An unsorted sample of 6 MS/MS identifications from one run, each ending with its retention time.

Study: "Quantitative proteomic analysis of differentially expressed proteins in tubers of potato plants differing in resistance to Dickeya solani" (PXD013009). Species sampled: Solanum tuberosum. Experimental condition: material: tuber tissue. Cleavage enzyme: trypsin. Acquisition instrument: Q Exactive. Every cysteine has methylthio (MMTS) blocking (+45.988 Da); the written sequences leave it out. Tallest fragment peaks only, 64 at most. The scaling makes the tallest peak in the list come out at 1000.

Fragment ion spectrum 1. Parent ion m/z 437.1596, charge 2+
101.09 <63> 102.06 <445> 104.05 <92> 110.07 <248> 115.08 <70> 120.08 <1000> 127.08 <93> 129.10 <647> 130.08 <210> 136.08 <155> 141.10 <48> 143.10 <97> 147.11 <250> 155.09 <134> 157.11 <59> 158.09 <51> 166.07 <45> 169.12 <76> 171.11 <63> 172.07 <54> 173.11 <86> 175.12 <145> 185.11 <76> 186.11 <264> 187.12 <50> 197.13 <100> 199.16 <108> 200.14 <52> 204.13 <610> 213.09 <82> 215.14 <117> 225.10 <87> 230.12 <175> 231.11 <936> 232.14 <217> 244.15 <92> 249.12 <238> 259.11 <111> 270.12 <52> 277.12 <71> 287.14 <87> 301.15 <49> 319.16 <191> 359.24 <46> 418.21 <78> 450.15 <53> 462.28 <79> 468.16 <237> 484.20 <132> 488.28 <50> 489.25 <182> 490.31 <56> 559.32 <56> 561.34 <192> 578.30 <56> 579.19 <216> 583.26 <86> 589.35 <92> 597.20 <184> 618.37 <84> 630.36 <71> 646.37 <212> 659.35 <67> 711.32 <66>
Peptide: EFECDGK - 98%
Peak labels: 147.11 y1 | 204.13 y2 | 319.16 y3 | 468.16 y4 | 597.20 y5 | 277.12 b2 | 129.10 y1-H2O | 301.15 y3-H2O | 450.15 y4-H2O | 579.19 y5-H2O | 259.11 b2-H2O | 102.06 a1 | 249.12 a2 | 120.08 imm(F)
RT (min): 42.6

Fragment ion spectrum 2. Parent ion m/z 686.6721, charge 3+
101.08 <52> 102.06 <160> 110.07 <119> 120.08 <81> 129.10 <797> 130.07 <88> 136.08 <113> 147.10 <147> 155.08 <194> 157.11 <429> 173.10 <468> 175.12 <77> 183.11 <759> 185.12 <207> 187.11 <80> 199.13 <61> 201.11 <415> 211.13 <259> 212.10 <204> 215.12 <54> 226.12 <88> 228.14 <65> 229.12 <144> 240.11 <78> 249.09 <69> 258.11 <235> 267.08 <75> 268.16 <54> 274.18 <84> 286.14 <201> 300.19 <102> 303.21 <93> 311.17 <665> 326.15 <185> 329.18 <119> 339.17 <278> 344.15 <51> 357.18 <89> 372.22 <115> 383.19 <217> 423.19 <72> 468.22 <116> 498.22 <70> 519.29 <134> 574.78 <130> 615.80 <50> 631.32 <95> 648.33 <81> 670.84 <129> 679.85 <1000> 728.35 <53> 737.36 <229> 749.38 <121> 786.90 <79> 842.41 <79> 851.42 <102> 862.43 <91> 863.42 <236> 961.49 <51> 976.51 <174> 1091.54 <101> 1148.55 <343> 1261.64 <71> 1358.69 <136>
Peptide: EAGVEVDPLGDLNTESERK - 99%
Peak labels: 303.21 y2 | 519.29 y4 | 648.33 y5 | 749.38 y6 | 863.42 y7 | 976.51 y8 | 1091.54 y9 | 1148.55 y10 | 574.78 y10++ | 1261.64 y11 | 631.32 y11++ | 1358.69 y12 | 679.85 y12++ | 737.36 y13++ | 786.90 y14++ | 851.42 y15++ | 129.10 y1-H2O | 670.84 y12-H2O++ | 728.35 y13-H2O++ | 842.41 y15-H2O++ | 339.17 b4-H2O | 102.06 a1 | 268.16 int PLG | 286.14 int GVE | 311.17 int LNT-H2O | 329.18 int LNT | 344.15 int EVD | 383.19 int DPLG
RT (min): 75.0

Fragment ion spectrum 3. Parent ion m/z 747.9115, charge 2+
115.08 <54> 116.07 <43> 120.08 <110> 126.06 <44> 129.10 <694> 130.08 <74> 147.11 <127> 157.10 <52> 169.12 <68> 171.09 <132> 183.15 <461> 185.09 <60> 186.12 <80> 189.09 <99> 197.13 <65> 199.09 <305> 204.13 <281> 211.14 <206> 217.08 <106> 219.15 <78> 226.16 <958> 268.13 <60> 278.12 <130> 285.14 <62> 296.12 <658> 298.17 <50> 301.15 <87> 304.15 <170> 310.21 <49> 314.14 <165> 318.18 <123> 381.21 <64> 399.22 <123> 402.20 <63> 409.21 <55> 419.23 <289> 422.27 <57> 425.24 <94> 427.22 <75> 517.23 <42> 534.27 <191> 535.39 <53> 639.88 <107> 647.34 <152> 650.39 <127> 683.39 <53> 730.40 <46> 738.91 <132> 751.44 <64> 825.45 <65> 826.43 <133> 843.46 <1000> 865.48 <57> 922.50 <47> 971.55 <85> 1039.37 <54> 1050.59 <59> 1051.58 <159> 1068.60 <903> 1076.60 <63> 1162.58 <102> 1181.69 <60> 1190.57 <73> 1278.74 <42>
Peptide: ESPLPKPVLDTNGK - 99%
Peak labels: 147.11 y1 | 204.13 y2 | 318.18 y3 | 419.23 y4 | 647.34 y6 | 843.46 y8 | 971.55 y9 | 1068.60 y10 | 1181.69 y11 | 1278.74 y12 | 639.88 y12++ | 683.39 y13++ | 217.08 b2 | 314.14 b3 | 427.22 b4 | 1076.60 b10 | 129.10 y1-H2O | 186.12 y2-H2O | 301.15 y3-NH3 | 402.20 y4-NH3 | 825.45 y8-H2O | 826.43 y8-NH3 | 1050.59 y10-H2O | 1051.58 y10-NH3 | 296.12 b3-H2O | 409.21 b4-H2O | 189.09 a2 | 399.22 a4 | 738.91 prec-H2O++ | 183.15 int PL-CO | 197.13 int PV | 211.14 int PL | 226.16 int PK | 310.21 int PVL | 425.24 int PVLD | 650.39 int PKPVLD
RT (min): 50.0

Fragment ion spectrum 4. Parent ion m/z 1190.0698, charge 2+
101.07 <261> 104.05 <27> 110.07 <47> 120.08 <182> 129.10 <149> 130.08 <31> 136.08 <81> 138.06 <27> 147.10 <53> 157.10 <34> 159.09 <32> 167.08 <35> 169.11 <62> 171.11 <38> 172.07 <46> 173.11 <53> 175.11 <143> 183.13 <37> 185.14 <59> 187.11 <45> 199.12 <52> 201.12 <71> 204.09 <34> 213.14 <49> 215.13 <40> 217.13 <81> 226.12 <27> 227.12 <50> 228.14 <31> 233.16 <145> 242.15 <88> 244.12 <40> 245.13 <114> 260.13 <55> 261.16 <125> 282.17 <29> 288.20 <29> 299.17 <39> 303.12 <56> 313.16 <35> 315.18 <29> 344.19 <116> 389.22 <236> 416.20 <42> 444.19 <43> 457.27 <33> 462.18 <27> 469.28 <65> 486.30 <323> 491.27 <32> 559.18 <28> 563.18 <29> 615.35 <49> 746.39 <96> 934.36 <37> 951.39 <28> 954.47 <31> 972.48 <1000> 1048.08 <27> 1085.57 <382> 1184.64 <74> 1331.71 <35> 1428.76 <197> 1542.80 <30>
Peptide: FLQMSDDNPFVIPEMEPTLR - 99%
Peak labels: 288.20 y2 | 486.30 y4 | 615.35 y5 | 746.39 y6 | 972.48 y8 | 1085.57 y9 | 1184.64 y10 | 1331.71 y11 | 1428.76 y12 | 1542.80 y13 | 389.22 b3 | 951.39 b8 | 469.28 y4-NH3 | 954.47 y8-H2O | 934.36 b8-NH3 | 233.16 a2 | 242.15 int LQ | 101.07 imm(Q) | 104.05 imm(M) | 120.08 imm(F)
RT (min): 127.7

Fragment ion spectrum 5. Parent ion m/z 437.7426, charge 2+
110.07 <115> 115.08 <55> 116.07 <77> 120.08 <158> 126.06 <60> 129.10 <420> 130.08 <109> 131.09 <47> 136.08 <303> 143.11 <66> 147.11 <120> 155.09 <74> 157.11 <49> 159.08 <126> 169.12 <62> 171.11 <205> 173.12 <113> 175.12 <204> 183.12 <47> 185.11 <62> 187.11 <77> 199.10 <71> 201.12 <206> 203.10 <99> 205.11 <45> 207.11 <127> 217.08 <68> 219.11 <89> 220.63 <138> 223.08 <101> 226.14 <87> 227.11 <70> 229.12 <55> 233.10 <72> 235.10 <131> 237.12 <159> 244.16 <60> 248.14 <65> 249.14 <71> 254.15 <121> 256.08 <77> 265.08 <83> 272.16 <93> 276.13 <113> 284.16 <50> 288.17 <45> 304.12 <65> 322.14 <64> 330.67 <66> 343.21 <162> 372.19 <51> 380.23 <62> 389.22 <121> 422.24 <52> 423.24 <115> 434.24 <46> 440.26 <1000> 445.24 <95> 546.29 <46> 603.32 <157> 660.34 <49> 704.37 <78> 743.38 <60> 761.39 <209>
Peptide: LGTYPPAR - 99%
Peak labels: 175.12 y1 | 343.21 y3 | 440.26 y4 | 220.63 y4++ | 603.32 y5 | 704.37 y6 | 761.39 y7 | 272.16 b3 | 423.24 y4-NH3 | 743.38 y7-H2O | 372.19 y7-H2O++ | 254.15 b3-H2O | 322.14 int GTY | 136.08 imm(Y)
RT (min): 29.2

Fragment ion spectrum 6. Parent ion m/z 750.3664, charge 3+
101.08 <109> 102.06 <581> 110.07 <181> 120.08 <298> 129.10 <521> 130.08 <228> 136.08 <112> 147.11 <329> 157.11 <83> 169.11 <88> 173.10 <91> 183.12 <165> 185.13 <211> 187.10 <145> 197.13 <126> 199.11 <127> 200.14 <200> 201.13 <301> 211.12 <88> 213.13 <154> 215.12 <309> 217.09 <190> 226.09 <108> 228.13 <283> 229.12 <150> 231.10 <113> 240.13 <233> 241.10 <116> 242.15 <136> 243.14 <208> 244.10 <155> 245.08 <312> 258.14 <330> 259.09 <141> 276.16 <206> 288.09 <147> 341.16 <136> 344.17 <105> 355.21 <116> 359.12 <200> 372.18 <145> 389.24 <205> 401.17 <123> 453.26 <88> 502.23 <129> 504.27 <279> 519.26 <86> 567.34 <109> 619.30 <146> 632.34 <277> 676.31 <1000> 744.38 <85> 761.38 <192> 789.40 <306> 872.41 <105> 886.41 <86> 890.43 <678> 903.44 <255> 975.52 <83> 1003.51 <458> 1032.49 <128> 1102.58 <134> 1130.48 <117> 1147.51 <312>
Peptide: KEFNIEELVDENLGDDLEK - 99%
Peak labels: 147.11 y1 | 276.16 y2 | 389.24 y3 | 504.27 y4 | 619.30 y5 | 676.31 y6 | 789.40 y7 | 903.44 y8 | 1147.51 y10 | 258.14 b2 | 519.26 b4 | 632.34 b5 | 761.38 b6 | 890.43 b7 | 1003.51 b8 | 1102.58 b9 | 886.41 y8-NH3 | 1130.48 y10-NH3 | 240.13 b2-H2O | 502.23 b4-NH3 | 872.41 b7-H2O | 975.52 a8 | 200.14 int NI-CO | 228.13 int NI | 231.10 int EE-CO | 259.09 int EE | 372.18 int IEE | 401.17 int LGDD | 102.06 imm(E) | 120.08 imm(F)
RT (min): 115.8